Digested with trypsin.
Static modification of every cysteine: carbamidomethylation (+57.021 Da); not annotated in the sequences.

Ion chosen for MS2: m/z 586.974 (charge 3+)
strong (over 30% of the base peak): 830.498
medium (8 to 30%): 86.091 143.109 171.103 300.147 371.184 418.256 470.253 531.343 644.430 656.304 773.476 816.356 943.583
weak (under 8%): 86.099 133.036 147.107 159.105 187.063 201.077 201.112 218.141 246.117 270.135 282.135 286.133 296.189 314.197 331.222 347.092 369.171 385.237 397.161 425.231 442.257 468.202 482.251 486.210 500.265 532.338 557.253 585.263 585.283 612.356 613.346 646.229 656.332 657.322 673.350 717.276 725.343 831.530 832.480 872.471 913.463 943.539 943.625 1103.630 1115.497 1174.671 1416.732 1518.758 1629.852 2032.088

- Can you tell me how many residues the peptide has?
  17 amino acid residues.

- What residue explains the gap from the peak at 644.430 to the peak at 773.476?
  Subtraction gives 129.046, which matches the residue mass of glutamate (E) (129.043).

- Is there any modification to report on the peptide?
  No.

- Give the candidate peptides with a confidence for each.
  AVEAVDACLGEILSLAK [99%]

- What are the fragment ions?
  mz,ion
830.498,y8+
531.343,y5+
644.430,y6+
943.583,y9+
816.356,b8+
773.476,y7+
470.253,b5+
1103.630,y10+
86.099,L/I immonium
585.283,b6+
1115.497,b11+
656.332,b7+
1174.671,y11+